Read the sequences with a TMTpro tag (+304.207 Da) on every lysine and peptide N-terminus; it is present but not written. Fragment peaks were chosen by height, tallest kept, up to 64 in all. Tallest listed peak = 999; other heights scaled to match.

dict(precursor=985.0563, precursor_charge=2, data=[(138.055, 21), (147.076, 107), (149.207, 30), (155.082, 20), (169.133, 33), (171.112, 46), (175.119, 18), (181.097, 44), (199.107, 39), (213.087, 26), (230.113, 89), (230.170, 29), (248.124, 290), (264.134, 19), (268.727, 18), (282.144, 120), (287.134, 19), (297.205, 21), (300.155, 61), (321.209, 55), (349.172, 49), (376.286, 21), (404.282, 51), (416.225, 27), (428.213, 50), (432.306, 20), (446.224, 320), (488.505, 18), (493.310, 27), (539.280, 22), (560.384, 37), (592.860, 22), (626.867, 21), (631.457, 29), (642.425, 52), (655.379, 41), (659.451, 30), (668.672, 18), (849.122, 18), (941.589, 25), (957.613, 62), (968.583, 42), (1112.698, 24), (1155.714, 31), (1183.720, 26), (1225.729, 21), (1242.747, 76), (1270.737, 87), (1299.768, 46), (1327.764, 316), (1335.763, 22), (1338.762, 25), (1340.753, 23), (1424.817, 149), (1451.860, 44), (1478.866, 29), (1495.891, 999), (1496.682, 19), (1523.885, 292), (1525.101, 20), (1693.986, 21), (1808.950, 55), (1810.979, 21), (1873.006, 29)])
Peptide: VRVPTQPTSGPVPTTQ
How sure: confident
Close rivals: none
Modifications: only the fixed ones | Molecular formula: C80[13C]7H146N22[15N]2O27 | Theoretical neutral mass: 1968.0965 Da | Intensity explained: 80% | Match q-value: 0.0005 | Protein match: NADH dehydrogenase (Ubiquinone) flavoprotein 3 (Ndufv3, Q91WP8) | Location: 296-311 | Taxon: Mus musculus | Precursor neutral mass: 1968.098 Da | Termini: one end was not made by the enzyme | Residues whose order the peaks leave open: P4-T8
Peak annotations: {"147.076": "y1+", "155.082": "GP internal", "171.112": "PT-CO internal", "181.097": "PT-H2O internal", "199.107": "PT internal", "230.113": "y2-H2O+", "248.124": "y2+", "282.144": "PTT-H2O internal", "300.155": "PTT internal", "349.172": "y3+", "376.286": "a1+", "404.282": "b1+", "428.213": "y4-H2O+", "446.224": "y4+", "539.280": "PTSGPV internal", "560.384": "b2+", "626.867": "b9-H2O++", "631.457": "a3+", "642.425": "b3-NH3+", "655.379": "b10-H2O++", "659.451": "b3+", "968.583": "b6-NH3+", "1155.714": "a8+", "1183.720": "b8+", "1242.747": "a9+", "1270.737": "b9+", "1299.768": "a10+", "1327.764": "b10+", "1424.817": "b11+", "1495.891": "a12+", "1523.885": "b12+"}

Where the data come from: The sample originates from Mus musculus. The sample: strain: C57BL/6J; genotype: wild type; mixed in run: ages 6, 15, 24 and 30 months. The proteins were cleaved with trypsin. Which instrument? Orbitrap Fusion Lumos.